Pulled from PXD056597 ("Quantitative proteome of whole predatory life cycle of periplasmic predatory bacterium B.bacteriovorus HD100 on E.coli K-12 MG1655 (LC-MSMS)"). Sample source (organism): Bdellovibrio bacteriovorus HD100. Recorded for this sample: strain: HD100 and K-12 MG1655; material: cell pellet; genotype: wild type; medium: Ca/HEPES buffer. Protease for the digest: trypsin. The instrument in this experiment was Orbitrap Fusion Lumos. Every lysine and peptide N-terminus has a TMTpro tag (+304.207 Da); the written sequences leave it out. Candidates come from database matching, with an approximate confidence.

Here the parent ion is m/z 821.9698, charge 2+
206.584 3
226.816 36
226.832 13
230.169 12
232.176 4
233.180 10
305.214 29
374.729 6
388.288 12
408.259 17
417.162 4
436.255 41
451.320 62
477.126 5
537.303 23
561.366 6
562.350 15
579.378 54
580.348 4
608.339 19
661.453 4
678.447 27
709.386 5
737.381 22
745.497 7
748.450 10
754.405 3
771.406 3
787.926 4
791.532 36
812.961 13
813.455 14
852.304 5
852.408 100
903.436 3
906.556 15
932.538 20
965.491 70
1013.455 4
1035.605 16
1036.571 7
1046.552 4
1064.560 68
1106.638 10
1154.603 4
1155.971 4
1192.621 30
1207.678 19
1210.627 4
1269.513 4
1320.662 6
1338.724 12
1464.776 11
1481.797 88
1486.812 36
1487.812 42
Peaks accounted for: y1 +K 451.320 | y2 +Q 579.378 | y3 +V 678.447 | y4 +L 791.532 | y5 +D 906.556 | y6 +E 1035.605 | y7 +A 1106.638 | y8 +T 1207.678 | b1 +M 436.255 | b2 +T 537.303 | b3 +A 608.339 | b4 +E 737.381 | b5 +D 852.408 | b6 +L 965.491 | b7 +V 1064.560 | b8 +Q 1192.621 | y2-H2O 561.366 | y2-NH3 562.350 | b7-H2O 1046.552 | a1 408.259 | a3 580.348 | a4 709.386 | a7 1036.571 | precursor-H2O²⁺ 812.961 | precursor-NH3²⁺ 813.455 | int(TAED) 417.162 | cleaved tag 305.214
Best hit: MTAEDLVQK
Estimated confidence: 99%
Close rivals: none found
PTMs: only the fixed ones; Elemental formula: C59[13C]14H125N13[15N]4O22S; Error: -0.4 ppm; Intensity explained: 66%; Bond coverage: 8 of 8; Species: Bdellovibrio bacteriovorus; Residues the ladder does not order: none